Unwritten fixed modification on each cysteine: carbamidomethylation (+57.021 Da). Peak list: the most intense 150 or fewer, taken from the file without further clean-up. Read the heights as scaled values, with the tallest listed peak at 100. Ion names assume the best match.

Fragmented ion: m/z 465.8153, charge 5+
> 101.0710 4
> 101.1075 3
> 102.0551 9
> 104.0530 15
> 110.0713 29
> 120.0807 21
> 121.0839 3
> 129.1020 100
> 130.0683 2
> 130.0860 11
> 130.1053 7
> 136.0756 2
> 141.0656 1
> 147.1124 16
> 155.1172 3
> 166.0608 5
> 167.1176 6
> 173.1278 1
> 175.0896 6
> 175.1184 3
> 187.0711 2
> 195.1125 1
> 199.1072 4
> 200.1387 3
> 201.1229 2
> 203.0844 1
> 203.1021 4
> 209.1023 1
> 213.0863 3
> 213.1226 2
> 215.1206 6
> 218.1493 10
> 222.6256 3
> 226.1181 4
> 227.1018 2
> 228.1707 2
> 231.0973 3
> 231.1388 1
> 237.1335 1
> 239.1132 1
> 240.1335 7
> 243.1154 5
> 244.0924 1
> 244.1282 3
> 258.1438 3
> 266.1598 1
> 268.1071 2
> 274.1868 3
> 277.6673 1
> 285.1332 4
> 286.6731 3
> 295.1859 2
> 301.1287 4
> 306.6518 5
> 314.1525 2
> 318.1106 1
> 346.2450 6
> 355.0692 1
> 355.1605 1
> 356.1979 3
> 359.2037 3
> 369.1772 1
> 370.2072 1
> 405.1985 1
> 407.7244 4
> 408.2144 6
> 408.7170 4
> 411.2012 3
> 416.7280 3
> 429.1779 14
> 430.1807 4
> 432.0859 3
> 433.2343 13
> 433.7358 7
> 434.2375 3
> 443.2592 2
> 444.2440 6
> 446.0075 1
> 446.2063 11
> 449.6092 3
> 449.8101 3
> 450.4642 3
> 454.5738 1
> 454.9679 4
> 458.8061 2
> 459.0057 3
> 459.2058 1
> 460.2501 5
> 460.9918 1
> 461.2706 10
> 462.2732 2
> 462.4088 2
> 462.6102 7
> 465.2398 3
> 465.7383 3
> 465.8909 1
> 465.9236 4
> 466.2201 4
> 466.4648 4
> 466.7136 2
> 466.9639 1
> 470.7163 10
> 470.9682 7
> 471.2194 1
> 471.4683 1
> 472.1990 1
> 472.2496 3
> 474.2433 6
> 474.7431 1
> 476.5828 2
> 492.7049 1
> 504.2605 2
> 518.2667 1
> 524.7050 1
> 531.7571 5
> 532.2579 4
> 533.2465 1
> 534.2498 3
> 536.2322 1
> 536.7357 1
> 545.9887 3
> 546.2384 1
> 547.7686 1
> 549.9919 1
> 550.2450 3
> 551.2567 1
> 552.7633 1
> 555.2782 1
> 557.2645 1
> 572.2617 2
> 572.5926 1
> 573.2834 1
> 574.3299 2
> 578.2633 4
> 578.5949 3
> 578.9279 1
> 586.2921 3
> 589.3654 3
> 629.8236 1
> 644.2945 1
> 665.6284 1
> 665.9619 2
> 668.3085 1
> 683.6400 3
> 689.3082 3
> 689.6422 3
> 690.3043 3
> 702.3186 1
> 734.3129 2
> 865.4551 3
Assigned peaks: y1 +K at 147.1124, y2 +A at 218.1493, y3 +K at 346.2450, y4 +D at 461.2706, y4^2+ at 231.1388, y5 +K at 589.3654, y5^2+ at 295.1859, y7^2+ +QD at 416.7280, y8^2+ +D at 474.2433, y9^2+ +D at 531.7571, y12^2+ +EEM(ox) at 734.3129, y14^3+ +HK at 578.2633, y16^3+ +DF at 665.6284, y17^3+ +A at 689.3082, b4 at 446.2063, y1-H2O at 129.1020, y1-NH3 at 130.0860, y2-H2O at 200.1387, y2-NH3 at 201.1229, y4-H2O at 443.2592, y4-NH3 at 444.2440, y4-NH3^2+ at 222.6256, y5-NH3^2+ at 286.6731, y7-H2O^2+ at 407.7244, y7-NH3^2+ at 408.2144, y12-CH4SO^2+ at 702.3186, b2-NH3 at 243.1154, b3-NH3 at 314.1525, b4-NH3 at 429.1779, b9-NH3^2+ at 550.2450, a1 at 101.1075, prec-NH3^5+ at 462.4088, internal-MAD at 318.1106, Imm-Q at 101.0710, Imm-E at 102.0551, Imm-M at 104.0530, Imm-H at 110.0713, Imm-F at 120.0807, Imm-F M+1 at 121.0839, y1-H2O M+1 at 130.1053, y7-NH3^2+ M+1 at 408.7170, b4-NH3 M+1 at 430.1807, y4 M+1 at 462.2732, y8^2+ M+1 at 474.7431, y9^2+ M+1 at 532.2579, y14^3+ M+1 at 578.5949, y14^3+ M+2 at 578.9279, y16^3+ M+1 at 665.9619, y17^3+ M+1 at 689.6422
Best candidate: KMADFHKEEM(ox)DDQDKDKAK
ID confidence: confident, 99%
Elemental formula: C96H153N27O36S2
Theoretical neutral mass: 2324.0413 Da
Intensity explained: 57%
Bond coverage: 13 of 18
Protein: Thyroid hormone receptor-associated protein 3 (THRAP3, Q9Y2W1)
Stretches of unproven order: K1-M2, H6-K7, E8-M10, Q13-D14

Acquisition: Origin (species): Homo sapiens. The sample: method: strong cation exchange fractionation; extract: strong cation exchange peptide fraction; fraction: SCX fraction X. The proteins had been digested by trypsin. The fragments were produced by HCD.